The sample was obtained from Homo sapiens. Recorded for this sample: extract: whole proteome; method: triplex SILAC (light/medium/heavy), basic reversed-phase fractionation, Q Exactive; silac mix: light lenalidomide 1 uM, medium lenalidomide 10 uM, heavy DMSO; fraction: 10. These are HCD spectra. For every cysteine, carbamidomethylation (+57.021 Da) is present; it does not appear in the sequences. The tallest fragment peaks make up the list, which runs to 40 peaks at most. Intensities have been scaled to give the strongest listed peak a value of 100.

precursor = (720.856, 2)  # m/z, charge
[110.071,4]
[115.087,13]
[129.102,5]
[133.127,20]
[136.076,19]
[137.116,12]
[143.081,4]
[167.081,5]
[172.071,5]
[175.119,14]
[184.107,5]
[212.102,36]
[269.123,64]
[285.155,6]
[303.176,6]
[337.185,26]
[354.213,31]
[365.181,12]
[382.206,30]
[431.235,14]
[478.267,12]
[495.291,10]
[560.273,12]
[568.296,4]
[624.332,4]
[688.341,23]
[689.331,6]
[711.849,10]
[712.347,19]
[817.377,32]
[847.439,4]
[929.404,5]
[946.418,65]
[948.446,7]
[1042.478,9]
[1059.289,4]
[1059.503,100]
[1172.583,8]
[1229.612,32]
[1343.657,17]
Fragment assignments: 175.119 y1 +R, 303.176 y2 +Q, 431.235 y3 +Q, 560.273 y4 +E, 688.341 y5 +Q, 817.377 y6 +E, 946.418 y7 +E, 1059.503 y8 +L, 1172.583 y9 +I, 1229.612 y10 +G, 1343.657 y11 +N, 212.102 b2 +PN, 269.123 b3 +G, 382.206 b4 +I, 495.291 b5 +L, 624.332 b6 +E, 1042.478 y8-NH3, 365.181 b4-NH3, 478.267 b5-NH3, 184.107 a2, 354.213 a4, 711.849 p-H2O²⁺, 712.347 p-NH3²⁺, 172.071 internal NG, 285.155 internal NGI
Assignment: PNGILEEQEQQR
Reliability: 0.99
Lower-ranked matches: none in contention
PTMs: none; Share of listed intensity explained: 81%; From protein: Receptor-type tyrosine-protein phosphatase epsilon (PTPRE, P23469); Species: Homo sapiens; Measured neutral mass: 1439.697 Da; Order taken from the database: none